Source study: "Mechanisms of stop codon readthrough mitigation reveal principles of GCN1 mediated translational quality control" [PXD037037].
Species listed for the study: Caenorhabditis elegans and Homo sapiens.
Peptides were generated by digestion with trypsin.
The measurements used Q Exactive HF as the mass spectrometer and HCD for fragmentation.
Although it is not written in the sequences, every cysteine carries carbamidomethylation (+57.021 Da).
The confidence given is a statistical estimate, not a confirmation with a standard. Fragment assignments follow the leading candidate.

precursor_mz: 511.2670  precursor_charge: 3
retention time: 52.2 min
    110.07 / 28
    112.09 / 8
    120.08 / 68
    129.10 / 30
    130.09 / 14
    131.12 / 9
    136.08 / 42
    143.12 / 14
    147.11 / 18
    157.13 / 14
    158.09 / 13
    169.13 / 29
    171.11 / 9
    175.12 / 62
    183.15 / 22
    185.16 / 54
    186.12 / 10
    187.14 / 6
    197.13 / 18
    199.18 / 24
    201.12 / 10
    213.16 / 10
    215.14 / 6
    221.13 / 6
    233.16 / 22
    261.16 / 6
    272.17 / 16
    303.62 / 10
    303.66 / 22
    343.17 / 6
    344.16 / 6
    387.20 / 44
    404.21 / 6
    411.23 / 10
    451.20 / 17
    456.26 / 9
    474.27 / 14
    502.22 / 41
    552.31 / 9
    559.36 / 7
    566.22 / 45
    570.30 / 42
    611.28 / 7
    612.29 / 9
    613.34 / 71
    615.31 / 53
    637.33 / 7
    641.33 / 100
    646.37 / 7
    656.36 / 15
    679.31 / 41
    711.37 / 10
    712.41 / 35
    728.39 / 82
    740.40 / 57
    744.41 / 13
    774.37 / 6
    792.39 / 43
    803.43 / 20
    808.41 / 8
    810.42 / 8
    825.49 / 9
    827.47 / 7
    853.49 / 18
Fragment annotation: {"112.09": "immonium R-17", "158.09": "y1-17", "175.12": "y1", "343.17": "b3", "387.20": "y3-64", "451.20": "y3", "456.26": "b4", "502.22": "y4-64", "566.22": "y4", "570.30": "b5", "613.34": "a6", "615.31": "y5-64", "641.33": "b6", "679.31": "y5", "712.41": "a7", "728.39": "y6-64", "740.40": "b7", "774.37": "y6-18", "792.39": "y6", "825.49": "a8", "853.49": "b8"}
Matches:
#1 ARDINAVLIDM[Oxidation]ER | almost certain
Mods: oxidation on M11
Molecular formula: C63H110N20O22S
Monoisotopic mass: 1530.7824 Da
Precursor mass error: -2.1 ppm
Share of listed intensity explained: 54%
Bond coverage: 9 of 12
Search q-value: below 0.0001
Residues whose order the peaks leave open: A1-D3, M11-E12